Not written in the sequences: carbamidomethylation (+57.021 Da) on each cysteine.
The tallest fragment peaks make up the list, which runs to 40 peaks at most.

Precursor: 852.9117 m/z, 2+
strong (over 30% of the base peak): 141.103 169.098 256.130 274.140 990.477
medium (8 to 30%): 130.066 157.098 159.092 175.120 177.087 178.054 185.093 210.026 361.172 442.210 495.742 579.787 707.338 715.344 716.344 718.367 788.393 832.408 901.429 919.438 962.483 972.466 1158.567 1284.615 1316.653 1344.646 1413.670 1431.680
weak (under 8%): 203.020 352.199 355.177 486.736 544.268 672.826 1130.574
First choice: ITHAGTHNSAPAWSPAS [almost certain]
PTMs: none
Chemical formula: C74H109N23O24
Theoretical neutral mass: 1703.8016 Da
Matched intensity: 90%
Bonds covered: 10 of 16
Protein match: TolB protein, periplasmic protein involved in the tonb-independent uptake of group A colicins (NITINOP_1947, A0A0S4KRE9)
Species: Candidatus Nitrospira
Measured neutral mass: 1703.809 Da
Fragment annotation: 177.087 (y2+), 274.140 (y3+), 361.172 (y4+), 715.344 (y7+), 352.199 (b3+), 718.367 (b7+), 832.408 (b8+), 919.438 (b9+), 990.477 (b10+), 495.742 (b10++), 544.268 (b11++), 1158.567 (b12+), 579.787 (b12++), 1344.646 (b13+), 672.826 (b13++), 1431.680 (b14+), 716.344 (b14++), 256.130 (y3-H2O+), 901.429 (b9-H2O+), 972.466 (b10-H2O+), 486.736 (b10-H2O++), 1413.670 (b14-H2O+), 707.338 (b14-H2O++), 962.483 (a10+), 1130.574 (a12+), 1316.653 (a13+), 141.103 (AP-CO internal), 157.098 (SP-CO internal), 169.098 (AP internal), 185.093 (SP internal), 355.177 (PAW internal), 442.210 (PAWS internal), 159.092 (imm. W)

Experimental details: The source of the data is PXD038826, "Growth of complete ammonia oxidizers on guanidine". Origin (species): Candidatus Nitrospira inopinata. Proteins were cut into peptides with trypsin. Mass spectrometer: Q Exactive HF. Fragmentation method: HCD.